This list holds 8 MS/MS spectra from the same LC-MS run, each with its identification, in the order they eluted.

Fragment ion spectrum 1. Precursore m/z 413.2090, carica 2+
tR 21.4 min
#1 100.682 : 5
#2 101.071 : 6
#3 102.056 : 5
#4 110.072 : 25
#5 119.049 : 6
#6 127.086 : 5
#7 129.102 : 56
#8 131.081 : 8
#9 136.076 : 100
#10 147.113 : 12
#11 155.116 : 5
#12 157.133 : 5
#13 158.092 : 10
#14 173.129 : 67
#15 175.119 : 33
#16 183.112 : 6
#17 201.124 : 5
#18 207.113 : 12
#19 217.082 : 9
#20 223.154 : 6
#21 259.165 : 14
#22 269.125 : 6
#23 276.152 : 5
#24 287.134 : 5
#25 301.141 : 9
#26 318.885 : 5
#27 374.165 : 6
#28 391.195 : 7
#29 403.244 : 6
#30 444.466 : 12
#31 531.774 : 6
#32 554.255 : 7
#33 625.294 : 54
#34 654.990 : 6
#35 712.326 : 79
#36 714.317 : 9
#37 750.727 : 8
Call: ISAYSER
Conf.: confident, 98%
Next best: none
Mods: none
Precursor mass error: +0.7 ppm
Measured neutral mass: 824.403 Da
Interpreted peaks: 136.08 -> imm(Y), 712.33 -> y6, 173.13 -> a2, 625.29 -> y5, 175.12 -> y1, 158.09 -> y1-NH3, 217.08 -> int. SE, 554.26 -> y4, 391.20 -> y3, 183.11 -> b2-H2O, 374.17 -> y3-NH3, 287.13 -> y2-NH3, 201.12 -> b2, 102.06 -> imm(E)

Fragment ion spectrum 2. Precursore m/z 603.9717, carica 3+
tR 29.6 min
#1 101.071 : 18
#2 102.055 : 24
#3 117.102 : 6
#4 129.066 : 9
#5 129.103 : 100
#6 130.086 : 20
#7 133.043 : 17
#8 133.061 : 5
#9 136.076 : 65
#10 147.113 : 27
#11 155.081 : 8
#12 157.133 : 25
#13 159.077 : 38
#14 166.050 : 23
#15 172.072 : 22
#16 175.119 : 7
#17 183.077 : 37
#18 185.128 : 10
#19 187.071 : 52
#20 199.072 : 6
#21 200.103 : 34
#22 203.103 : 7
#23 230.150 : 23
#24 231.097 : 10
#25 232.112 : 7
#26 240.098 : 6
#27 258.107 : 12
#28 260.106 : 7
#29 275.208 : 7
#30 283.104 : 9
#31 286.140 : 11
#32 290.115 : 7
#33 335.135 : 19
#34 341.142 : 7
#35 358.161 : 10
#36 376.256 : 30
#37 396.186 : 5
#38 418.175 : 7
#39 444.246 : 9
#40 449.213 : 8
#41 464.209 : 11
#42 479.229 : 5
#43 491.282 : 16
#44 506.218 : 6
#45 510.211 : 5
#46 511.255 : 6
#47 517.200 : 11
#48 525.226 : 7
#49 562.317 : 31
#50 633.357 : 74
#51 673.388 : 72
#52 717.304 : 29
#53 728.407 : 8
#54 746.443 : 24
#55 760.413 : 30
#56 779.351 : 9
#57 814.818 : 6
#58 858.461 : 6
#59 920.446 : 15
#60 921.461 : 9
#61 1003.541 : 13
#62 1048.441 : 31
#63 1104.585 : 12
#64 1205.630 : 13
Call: AQGNYATTEQIAADTKK
Conf.: confident, 99%
Next best: none
Mods: none
Precursor mass error: +1.6 ppm
Measured neutral mass: 1808.893 Da
Interpreted peaks: 129.10 -> y1-H2O, 633.36 -> y6, 136.08 -> imm(Y), 183.08 -> b2-NH3, 200.10 -> b2, 562.32 -> y5, 376.26 -> y3, 147.11 -> y1, 102.06 -> imm(E), 746.44 -> y7, 130.09 -> y1-NH3, 335.14 -> int. GNY, 101.07 -> imm(Q), 491.28 -> y4, 1003.54 -> y9, 1205.63 -> y11, 258.11 -> int. AAD, 1104.59 -> y10, 517.20 -> b5-NH3, 275.21 -> y2, 240.10 -> b3-NH3

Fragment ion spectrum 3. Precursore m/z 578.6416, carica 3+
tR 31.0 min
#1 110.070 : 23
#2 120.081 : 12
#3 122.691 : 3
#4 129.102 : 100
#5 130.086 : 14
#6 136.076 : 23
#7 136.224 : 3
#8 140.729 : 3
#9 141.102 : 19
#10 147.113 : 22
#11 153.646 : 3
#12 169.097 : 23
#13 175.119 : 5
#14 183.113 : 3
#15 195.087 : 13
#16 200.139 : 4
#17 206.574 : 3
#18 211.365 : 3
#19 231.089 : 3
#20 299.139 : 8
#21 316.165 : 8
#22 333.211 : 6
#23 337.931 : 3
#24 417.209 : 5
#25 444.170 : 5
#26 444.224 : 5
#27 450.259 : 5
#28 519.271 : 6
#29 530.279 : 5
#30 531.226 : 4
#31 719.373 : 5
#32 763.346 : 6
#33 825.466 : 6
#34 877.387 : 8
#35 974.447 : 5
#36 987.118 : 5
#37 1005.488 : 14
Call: KAPAFTLKNEDGESVK
Conf.: confident, 99%
Next best: none
Mods: none
Precursor mass error: +2.0 ppm
Measured neutral mass: 1732.903 Da
Interpreted peaks: 129.10 -> y1-H2O, 147.11 -> y1, 130.09 -> y1-NH3, 1005.49 -> y9, 120.08 -> imm(F), 877.39 -> y8, 316.17 -> int. PAF, 333.21 -> y3, 763.35 -> y7, 519.27 -> y5, 719.37 -> y13^2+, 200.14 -> b2, 183.11 -> b2-NH3

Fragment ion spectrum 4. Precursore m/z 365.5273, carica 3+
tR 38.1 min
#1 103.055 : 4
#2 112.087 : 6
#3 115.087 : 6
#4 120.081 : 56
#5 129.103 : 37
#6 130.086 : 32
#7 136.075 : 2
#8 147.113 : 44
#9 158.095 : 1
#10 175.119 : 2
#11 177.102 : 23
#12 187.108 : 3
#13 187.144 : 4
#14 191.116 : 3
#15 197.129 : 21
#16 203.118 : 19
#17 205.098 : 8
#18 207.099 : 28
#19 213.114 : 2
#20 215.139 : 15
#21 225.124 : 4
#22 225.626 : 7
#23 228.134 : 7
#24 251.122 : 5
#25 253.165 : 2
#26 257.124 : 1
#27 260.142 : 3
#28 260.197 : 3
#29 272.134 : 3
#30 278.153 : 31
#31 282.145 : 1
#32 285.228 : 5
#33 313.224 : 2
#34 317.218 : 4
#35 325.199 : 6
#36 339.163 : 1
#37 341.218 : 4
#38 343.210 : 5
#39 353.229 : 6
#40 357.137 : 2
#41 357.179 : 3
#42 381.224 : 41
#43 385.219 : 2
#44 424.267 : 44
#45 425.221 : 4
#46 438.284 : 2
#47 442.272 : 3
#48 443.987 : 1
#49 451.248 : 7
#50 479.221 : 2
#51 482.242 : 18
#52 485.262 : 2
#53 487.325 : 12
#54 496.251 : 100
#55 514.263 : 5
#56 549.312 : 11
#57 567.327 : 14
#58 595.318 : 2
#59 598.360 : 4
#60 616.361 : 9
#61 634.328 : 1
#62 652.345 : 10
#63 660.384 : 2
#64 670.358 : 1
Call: ELRDVGFMK
Conf.: confident, 99%
Next best: none
Mods: none
Precursor mass error: +1.0 ppm
Measured neutral mass: 1093.560 Da
Interpreted peaks: 496.25 -> b4-H2O, 120.08 -> imm(F), 147.11 -> y1, 381.22 -> b3-H2O, 129.10 -> y1-H2O, 130.09 -> y1-NH3, 278.15 -> y2, 177.10 -> int. GF-CO, 482.24 -> y4, 215.14 -> a2, 652.35 -> b6-H2O, 205.10 -> int. GF, 112.09 -> imm(R-NH3), 514.26 -> b4, 425.22 -> y3, 225.12 -> b2-H2O, 260.14 -> y2-H2O, 191.12 -> b3-H2O^2+, 272.13 -> int. RD, 595.32 -> b5-H2O, 213.11 -> y3^2+, 385.22 -> int. LRD, 670.36 -> b6

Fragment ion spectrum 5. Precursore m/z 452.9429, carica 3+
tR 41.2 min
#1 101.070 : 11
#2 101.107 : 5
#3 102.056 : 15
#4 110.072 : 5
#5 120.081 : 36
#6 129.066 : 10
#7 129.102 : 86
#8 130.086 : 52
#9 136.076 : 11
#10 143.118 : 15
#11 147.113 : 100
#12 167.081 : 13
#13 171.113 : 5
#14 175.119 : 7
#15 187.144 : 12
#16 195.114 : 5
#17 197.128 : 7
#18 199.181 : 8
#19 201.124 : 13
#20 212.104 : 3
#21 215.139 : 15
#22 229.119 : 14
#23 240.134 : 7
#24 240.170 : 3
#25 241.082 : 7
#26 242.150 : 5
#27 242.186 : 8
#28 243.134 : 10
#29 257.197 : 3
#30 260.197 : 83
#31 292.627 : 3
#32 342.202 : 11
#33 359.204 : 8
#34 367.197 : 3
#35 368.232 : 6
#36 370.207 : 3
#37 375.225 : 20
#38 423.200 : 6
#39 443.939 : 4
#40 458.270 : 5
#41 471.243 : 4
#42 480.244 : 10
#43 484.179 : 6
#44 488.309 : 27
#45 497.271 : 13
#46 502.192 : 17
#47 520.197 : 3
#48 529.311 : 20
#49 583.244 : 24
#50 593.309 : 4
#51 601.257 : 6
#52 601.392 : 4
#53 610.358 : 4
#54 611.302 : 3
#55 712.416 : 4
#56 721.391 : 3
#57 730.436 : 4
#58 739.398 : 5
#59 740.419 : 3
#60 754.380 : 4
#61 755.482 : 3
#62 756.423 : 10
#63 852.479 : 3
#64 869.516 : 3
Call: KKELQEIIDIK
Conf.: confident, 99%
Next best: none
Mods: none
Precursor mass error: +3.3 ppm
Measured neutral mass: 1355.807 Da
Interpreted peaks: 147.11 -> y1, 129.10 -> b2^2+, 260.20 -> y2, 130.09 -> y1-NH3, 488.31 -> y4, 375.23 -> y3, 102.06 -> imm(E), 215.14 -> int. EL-CO, 229.12 -> int. ID, 201.12 -> int. ID-CO, 101.07 -> imm(Q), 342.20 -> int. IID, 756.42 -> b6, 243.13 -> int. EL, 242.19 -> y2-H2O, 368.23 -> b3-H2O, 101.11 -> a1, 242.15 -> int. LQ, 739.40 -> b6-NH3, 601.39 -> y5, 471.24 -> int. EIID, 610.36 -> b5-NH3, 730.44 -> y6, 257.20 -> b2, 370.21 -> b6-NH3^2+, 240.17 -> b2-NH3, 869.52 -> b7, 852.48 -> b7-NH3

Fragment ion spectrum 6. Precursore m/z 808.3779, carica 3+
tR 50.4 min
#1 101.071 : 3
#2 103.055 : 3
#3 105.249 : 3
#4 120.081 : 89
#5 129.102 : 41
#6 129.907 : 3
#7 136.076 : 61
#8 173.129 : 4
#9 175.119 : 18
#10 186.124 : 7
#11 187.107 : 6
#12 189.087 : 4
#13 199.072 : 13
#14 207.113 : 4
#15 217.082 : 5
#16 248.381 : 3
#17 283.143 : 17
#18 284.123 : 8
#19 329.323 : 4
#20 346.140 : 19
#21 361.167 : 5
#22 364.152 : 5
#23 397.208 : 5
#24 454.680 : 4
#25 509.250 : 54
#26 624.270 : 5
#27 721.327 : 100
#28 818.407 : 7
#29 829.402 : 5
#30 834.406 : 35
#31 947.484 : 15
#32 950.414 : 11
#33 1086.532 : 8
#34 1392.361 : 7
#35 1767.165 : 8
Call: ESFYFDGKDDSGKILPDGNYR
Conf.: probable, 90%
Next best: none
Mods: none
Precursor mass error: +1.7 ppm
Measured neutral mass: 2422.112 Da
Interpreted peaks: 721.33 -> y6, 120.08 -> imm(F), 136.08 -> imm(Y), 509.25 -> y4, 834.41 -> y7, 346.14 -> b3-H2O, 175.12 -> y1, 947.48 -> y8, 199.07 -> b2-H2O, 186.12 -> int. GK, 361.17 -> y6^2+, 624.27 -> y5, 364.15 -> b3, 217.08 -> b2, 189.09 -> a2

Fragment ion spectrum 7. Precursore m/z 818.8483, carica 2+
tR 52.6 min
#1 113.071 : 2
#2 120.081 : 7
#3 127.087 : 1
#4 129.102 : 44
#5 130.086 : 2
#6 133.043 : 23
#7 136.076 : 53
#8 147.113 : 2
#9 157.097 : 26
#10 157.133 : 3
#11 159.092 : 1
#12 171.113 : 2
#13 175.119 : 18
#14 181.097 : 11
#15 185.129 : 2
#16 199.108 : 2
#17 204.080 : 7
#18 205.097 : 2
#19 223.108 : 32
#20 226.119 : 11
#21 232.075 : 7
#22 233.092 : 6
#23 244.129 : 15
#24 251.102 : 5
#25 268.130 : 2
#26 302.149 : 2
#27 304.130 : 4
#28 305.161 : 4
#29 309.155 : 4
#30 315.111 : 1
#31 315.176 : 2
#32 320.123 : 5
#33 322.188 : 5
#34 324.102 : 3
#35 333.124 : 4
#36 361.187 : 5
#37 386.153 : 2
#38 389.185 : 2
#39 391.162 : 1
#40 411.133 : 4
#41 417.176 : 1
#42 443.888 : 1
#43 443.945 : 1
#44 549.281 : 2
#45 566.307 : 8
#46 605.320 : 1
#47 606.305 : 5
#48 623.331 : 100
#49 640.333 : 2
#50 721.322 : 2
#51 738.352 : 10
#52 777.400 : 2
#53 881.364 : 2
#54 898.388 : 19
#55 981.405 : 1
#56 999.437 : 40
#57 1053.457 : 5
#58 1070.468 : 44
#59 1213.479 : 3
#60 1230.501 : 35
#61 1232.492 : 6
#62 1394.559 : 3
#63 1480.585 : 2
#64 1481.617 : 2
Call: GVSYC[Carbamidomethyl]ATC[Carbamidomethyl]DGPFFR
Conf.: confident, 99%
Next best: none
Mods: carbamidomethylation on C5 and carbamidomethylation on C8
Precursor mass error: +0.6 ppm
Measured neutral mass: 1635.682 Da
Interpreted peaks: 623.33 -> y5, 136.08 -> imm(Y), 1070.47 -> y9, 129.10 -> a2, 999.44 -> y8, 1230.50 -> y10, 223.11 -> int. SY-CO, 157.10 -> b2, 133.04 -> imm(C(cam)), 898.39 -> y7, 175.12 -> y1, 244.13 -> b3, 226.12 -> b3-H2O, 738.35 -> y6, 566.31 -> y4, 232.08 -> int. C[Carbamidomethyl]A, 204.08 -> int. C[Carbamidomethyl]A-CO, 120.08 -> imm(F), 233.09 -> int. SY-H2O, 606.31 -> y5-NH3, 322.19 -> y2, 1053.46 -> y9-NH3, 251.10 -> int. SY, 305.16 -> y2-NH3, 333.12 -> int. C[Carbamidomethyl]AT, 411.13 -> int. SYC[Carbamidomethyl], 324.10 -> int. YC[Carbamidomethyl], 1213.48 -> y10-NH3, 1480.59 -> y12, 549.28 -> y4-NH3, 389.19 -> b4-H2O, 881.36 -> y7-NH3, 302.15 -> int. GPF, 721.32 -> y6-NH3, 315.11 -> int. C[Carbamidomethyl]AT-H2O, 417.18 -> int. DGPF

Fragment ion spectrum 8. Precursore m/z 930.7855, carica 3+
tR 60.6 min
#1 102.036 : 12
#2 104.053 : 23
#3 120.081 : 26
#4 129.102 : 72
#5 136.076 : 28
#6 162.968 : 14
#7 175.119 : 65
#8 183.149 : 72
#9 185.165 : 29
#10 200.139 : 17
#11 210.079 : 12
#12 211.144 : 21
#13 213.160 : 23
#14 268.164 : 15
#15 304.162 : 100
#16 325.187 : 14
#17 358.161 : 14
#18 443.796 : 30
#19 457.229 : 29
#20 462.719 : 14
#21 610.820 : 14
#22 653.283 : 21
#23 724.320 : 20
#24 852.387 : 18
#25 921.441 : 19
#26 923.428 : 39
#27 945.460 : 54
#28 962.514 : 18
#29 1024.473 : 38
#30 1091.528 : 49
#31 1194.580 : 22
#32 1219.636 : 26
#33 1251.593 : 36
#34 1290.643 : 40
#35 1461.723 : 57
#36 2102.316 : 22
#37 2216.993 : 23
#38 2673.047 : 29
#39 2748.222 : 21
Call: AKYMADTNFTSVPLGGLTAQAYADER
Conf.: probable, 90%
Next best: none
Mods: none
Precursor mass error: +0.6 ppm
Measured neutral mass: 2789.335 Da
Interpreted peaks: 304.16 -> y2, 183.15 -> int. PL-CO, 175.12 -> y1, 1461.72 -> y14, 923.43 -> y8, 1024.47 -> y9, 1251.59 -> y12, 136.08 -> imm(Y), 120.08 -> imm(F), 104.05 -> imm(M), 1194.58 -> y11, 653.28 -> y5, 211.14 -> int. PL, 724.32 -> y6, 852.39 -> y7, 200.14 -> b2, 268.16 -> int. PLG, 325.19 -> int. PLGG

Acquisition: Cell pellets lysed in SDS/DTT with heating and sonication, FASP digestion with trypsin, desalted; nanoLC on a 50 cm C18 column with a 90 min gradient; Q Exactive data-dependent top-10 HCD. Experimental condition: material: cell pellet. Digest: trypsin. MS instrument: Q Exactive.